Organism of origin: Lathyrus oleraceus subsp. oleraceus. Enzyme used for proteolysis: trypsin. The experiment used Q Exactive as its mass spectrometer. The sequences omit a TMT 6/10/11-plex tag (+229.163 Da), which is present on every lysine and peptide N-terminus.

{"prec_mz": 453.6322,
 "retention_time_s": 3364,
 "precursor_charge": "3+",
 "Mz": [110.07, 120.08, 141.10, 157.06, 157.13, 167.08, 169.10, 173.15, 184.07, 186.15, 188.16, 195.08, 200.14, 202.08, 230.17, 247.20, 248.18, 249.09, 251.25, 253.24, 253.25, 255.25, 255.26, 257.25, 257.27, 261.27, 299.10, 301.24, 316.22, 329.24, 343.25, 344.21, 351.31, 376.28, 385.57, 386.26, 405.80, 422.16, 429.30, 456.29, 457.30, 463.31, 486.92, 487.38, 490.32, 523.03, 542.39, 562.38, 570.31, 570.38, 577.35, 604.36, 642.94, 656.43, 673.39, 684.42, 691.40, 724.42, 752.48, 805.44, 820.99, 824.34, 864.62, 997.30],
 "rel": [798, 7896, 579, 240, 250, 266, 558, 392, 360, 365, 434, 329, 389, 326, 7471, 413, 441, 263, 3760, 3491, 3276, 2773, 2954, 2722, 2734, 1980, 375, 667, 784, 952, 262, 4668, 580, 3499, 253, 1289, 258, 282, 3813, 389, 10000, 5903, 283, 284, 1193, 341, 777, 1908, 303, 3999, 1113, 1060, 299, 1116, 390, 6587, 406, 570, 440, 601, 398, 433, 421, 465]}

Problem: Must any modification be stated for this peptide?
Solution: No reportable modification.

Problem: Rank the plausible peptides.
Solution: VGALNIVSK
Probability: 0.99

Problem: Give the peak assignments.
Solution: y1 at 376.28, y2 at 463.31, y3 at 562.38, b1 at 329.24, b2 at 386.26, b3 at 457.30, b4 at 570.38, b5 at 684.42, a1 at 301.24, a3 at 429.30, a4 at 542.39, a5 at 656.43, whole tag at 230.17

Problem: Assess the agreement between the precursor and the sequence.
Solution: With a calculated m/z of 453.6306, the error comes to +3.6 ppm.

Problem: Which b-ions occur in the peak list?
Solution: b1, b2, b3, b4 and b5.

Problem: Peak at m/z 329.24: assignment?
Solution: You are looking at b1 at m/z 329.24, which corresponds to the first residue (V), charge 1+.

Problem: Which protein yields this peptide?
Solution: Aspartate aminotransferase (KIW84_050769, A0A9D5ACJ8, Pisum sativum), residues 311 to 319.